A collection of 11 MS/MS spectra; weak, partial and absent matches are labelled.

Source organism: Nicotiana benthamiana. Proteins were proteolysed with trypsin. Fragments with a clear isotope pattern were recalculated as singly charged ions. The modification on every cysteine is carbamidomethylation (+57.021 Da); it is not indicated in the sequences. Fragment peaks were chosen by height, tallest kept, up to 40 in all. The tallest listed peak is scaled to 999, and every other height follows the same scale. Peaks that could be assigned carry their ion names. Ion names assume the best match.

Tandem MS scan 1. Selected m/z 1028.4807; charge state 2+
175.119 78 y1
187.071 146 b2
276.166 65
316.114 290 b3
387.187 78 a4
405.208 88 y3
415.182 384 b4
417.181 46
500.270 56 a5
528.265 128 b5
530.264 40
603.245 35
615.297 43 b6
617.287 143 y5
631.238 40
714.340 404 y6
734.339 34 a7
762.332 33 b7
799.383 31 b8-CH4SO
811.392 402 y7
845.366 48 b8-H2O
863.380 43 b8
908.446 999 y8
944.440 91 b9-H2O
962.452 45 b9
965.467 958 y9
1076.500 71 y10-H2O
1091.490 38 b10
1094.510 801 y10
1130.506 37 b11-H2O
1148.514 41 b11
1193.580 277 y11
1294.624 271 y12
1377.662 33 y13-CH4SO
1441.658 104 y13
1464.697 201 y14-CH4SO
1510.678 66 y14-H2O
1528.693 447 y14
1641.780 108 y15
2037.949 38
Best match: GEEVISM[Oxidation]TVEGPPPPDE[Methyl]SR, 55%

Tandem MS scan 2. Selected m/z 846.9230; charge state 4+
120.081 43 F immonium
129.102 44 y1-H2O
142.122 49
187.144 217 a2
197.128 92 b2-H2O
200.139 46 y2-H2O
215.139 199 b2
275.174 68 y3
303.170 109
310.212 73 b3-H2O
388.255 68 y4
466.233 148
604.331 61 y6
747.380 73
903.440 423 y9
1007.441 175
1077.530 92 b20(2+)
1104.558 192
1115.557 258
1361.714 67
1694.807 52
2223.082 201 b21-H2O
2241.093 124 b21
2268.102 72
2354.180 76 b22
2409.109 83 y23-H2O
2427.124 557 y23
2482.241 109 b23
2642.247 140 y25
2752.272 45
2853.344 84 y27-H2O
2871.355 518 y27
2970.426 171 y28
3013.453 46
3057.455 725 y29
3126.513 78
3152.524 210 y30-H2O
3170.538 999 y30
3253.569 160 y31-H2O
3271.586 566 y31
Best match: ITLSVTQSKPETGEVIGVFESIQPSDTDLGAK and a calcium ion in place of two protons (+37.947 Da), position not fixed by the fragments, 40%

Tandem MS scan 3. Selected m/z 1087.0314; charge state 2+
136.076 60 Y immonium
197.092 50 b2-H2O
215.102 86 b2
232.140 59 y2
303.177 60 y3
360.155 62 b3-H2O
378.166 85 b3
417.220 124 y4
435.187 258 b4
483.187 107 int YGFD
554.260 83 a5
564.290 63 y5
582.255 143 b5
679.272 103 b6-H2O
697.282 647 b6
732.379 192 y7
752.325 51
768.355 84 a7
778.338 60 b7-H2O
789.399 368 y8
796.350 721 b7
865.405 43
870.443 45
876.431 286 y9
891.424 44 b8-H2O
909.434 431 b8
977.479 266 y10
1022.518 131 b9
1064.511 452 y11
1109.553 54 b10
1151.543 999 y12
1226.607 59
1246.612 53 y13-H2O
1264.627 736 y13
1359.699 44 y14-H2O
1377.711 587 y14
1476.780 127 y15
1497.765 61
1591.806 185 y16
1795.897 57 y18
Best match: [Delta:H(2)C(2)]-TSYGFDVLLSSTSGPAFNAGR, 85%

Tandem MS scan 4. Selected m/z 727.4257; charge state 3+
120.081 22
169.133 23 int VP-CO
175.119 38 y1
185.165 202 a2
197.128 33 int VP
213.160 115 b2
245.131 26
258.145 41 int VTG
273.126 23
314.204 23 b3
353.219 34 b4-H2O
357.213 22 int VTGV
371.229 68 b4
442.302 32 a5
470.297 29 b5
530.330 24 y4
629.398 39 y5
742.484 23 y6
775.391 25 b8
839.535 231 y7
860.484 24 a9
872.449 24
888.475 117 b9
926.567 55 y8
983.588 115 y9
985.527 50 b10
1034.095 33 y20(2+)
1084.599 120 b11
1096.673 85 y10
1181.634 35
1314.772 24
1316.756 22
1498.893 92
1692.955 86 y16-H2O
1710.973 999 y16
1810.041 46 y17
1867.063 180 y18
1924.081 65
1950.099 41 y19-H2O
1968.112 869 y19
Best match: IVTGVPDAIPVIGSPLVELLR with a sodium ion in place of a proton (+21.982 Da); the site is not settled, 90%

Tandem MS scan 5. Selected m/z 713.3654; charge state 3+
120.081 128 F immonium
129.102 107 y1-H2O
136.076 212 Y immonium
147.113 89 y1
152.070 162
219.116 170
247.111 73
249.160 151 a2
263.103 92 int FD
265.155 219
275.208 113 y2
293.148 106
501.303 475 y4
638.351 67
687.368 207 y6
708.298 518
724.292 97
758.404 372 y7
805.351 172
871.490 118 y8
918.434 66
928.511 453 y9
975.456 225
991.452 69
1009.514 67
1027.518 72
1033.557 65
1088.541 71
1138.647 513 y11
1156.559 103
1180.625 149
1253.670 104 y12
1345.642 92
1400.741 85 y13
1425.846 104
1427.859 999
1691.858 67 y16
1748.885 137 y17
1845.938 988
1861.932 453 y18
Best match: LYP[Oxidation]GGSFFDPLGLAADPEKK, 50%

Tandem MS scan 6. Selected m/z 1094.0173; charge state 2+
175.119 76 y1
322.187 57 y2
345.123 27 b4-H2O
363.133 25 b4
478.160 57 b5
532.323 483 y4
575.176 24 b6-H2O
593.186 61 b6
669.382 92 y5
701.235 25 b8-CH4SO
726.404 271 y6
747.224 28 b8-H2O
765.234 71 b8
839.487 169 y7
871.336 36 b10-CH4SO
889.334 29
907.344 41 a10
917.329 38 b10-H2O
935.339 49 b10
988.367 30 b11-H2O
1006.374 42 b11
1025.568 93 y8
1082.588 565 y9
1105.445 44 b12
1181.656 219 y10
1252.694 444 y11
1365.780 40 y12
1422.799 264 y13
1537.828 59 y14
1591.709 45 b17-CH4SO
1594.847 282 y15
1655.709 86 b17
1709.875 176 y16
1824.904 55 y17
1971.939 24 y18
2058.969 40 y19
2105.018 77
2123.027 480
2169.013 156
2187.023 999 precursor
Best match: AGSM[Oxidation]DN[Deamidated]GDGIAVGWLGHPIFR, 99%

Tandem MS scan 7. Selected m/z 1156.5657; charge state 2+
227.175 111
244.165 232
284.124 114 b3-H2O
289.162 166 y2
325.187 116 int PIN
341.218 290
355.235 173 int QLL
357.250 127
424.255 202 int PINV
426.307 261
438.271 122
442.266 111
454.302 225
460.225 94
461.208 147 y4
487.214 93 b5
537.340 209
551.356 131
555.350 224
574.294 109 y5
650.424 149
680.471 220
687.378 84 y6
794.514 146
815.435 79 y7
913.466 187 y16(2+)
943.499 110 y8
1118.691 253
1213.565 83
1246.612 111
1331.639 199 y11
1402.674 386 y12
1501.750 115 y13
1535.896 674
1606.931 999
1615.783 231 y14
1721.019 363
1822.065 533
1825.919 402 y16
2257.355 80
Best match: DSVGQPINVACEVQQLLGN[Deamidated]NR, 95%

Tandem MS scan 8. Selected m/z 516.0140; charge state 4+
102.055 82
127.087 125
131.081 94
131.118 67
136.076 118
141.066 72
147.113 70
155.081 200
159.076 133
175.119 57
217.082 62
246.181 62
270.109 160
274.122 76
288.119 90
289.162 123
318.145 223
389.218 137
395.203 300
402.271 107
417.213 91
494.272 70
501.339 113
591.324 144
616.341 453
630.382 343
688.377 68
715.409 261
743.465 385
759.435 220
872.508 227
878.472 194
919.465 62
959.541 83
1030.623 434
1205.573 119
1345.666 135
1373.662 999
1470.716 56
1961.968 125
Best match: unassigned

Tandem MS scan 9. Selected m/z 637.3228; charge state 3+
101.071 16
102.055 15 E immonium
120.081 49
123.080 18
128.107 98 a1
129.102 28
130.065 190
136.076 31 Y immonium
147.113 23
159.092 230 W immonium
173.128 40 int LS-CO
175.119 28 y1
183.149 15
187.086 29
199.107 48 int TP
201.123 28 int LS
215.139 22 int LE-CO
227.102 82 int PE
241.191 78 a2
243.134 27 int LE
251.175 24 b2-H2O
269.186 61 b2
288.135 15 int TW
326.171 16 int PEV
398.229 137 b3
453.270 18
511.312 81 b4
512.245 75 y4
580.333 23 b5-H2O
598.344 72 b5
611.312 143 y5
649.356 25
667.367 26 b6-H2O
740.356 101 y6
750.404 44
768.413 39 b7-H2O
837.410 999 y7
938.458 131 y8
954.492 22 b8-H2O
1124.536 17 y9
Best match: [Acetyl]-LLELSSTWTPEVSSYR, 85%

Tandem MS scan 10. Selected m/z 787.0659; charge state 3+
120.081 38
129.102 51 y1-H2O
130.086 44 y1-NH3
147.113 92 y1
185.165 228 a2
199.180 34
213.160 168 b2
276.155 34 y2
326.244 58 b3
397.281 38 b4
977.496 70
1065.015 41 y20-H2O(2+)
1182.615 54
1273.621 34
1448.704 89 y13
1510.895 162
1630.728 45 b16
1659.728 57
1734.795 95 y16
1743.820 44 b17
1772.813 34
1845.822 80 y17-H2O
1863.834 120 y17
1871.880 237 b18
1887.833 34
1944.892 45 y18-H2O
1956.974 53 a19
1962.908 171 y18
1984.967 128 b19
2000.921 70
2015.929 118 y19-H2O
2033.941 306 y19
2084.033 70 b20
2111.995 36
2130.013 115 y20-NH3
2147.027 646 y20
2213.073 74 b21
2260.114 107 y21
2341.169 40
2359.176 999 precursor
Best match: VILAVEGNDGPNAVENLQIVEK and a calcium ion in place of two protons (+37.947 Da), position not fixed by the fragments, 90%

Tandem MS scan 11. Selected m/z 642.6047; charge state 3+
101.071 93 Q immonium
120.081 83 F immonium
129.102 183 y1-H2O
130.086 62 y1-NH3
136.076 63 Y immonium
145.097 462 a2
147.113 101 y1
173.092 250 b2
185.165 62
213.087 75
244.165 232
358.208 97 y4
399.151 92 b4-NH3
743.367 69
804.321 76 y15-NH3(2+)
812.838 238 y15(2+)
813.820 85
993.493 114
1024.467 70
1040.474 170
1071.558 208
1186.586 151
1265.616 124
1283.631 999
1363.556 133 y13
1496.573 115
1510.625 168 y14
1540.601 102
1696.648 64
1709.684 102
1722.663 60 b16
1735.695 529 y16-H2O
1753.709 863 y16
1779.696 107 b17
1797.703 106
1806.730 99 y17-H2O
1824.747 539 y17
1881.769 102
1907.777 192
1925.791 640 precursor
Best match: TAENFANFTGEQGYPGGK, carrying a calcium ion in place of two protons (+37.947 Da) at an undetermined site, 40%